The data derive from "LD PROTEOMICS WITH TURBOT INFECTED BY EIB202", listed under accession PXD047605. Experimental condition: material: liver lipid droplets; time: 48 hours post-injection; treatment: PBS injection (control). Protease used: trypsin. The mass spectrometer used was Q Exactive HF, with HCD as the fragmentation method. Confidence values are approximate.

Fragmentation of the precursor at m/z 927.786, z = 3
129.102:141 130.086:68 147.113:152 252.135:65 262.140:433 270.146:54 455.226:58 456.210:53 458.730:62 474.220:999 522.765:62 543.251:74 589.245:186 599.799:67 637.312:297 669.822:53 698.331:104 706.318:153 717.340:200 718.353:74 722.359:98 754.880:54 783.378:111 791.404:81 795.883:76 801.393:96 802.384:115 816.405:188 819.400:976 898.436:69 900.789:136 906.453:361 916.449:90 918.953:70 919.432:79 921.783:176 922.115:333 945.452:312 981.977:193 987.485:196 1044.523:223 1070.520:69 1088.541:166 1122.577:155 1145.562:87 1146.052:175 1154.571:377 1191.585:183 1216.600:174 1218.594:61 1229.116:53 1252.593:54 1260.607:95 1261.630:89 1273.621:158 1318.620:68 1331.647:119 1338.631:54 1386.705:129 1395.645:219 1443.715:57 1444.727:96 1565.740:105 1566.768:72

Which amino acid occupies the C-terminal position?
Lysine, K.

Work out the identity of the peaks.
147.113  y1
262.140  y2
474.220  y4
589.245  y5
717.340  y6
816.405  y7
945.452  y8
1044.523  y9
522.765  y9 2+
1191.585  y10
1338.631  y11
669.822  y11 2+
1395.645  y12
698.331  y12 2+
754.880  y13 2+
1565.740  y14
783.378  y14 2+
981.977  y18 2+
543.251  b4
706.318  b5
819.400  b6
916.449  b7
458.730  b7 2+
987.485  b8
1088.541  b9
1216.600  b10
1273.621  b11
637.312  b11 2+
1386.705  b12
1443.715  b13
722.359  b13 2+
795.883  b14 2+
918.953  b16 2+
1154.571  b20 2+
1260.607  b22 2+
129.102  y1-H2O
130.086  y1-NH3
456.210  y4-H2O
1331.647  y12-CH4SO
1444.727  y13-CH4SO
1318.620  y23-NH3 2+
801.393  b6-H2O
802.384  b6-NH3
898.436  b7-H2O
1070.520  b9-H2O
599.799  b10-H2O 2+
1145.562  b20-H2O 2+
1146.052  b20-NH3 2+
791.404  a6
906.453  parent-CH4SO 3+
921.783  parent-H2O 3+
922.115  parent-NH3 3+
252.135  int PAT-H2O
270.146  int PAT
455.226  int PATQG

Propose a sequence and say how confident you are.
QREEYLPATQGLGM(+15.99)FVEVKDPDDK
Probability: 98%
Other contenders: n/a

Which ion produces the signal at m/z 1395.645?
The ion y12 accounts for m/z 1395.645: the last 12 residues (GMFVEVKDPDDK), charge 1+.